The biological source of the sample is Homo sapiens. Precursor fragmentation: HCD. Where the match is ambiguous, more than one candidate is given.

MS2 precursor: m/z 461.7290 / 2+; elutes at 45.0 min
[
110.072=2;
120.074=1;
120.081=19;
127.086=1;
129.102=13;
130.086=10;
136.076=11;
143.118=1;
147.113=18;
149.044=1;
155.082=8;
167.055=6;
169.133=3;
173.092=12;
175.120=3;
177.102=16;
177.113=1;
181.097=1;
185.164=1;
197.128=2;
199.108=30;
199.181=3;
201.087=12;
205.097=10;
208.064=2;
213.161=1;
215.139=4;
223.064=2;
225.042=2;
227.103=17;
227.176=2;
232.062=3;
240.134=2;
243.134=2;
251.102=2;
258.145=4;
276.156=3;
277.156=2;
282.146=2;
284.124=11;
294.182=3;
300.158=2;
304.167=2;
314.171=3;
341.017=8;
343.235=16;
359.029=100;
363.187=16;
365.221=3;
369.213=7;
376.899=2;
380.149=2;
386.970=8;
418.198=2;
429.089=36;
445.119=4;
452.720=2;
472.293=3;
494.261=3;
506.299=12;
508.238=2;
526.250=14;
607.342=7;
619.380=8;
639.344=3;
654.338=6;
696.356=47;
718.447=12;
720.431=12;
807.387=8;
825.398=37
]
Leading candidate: PEGIYSEK (0.99)
Formula: C41H63N9O15; Calculated monoisotopic mass: 921.4444 Da; Precursor error: -1.0 ppm; Bonds covered: 7 of 7; From protein: Serine/threonine-protein kinase Nek10 (NEK10, Q6ZWH5); Species: Homo sapiens; Neutral mass: 921.443 Da; Order not shown by the fragments: none
Fragment assignments:
- y1 +K, 147.113
- y2 +E, 276.156
- y3 +S, 363.187
- y4 +Y, 526.250
- y6 +GI, 696.356
- y7 +E, 825.398
- b2 +PE, 227.103
- b3 +G, 284.124
- y1-H2O, 129.102
- y1-NH3, 130.086
- y2-H2O, 258.145
- y4-H2O, 508.238
- y7-H2O, 807.387
- a2, 199.108
- prec-H2O++, 452.720
- internal EGI-H2O, 282.146
- internal EGI, 300.158
- immonium Y, 136.076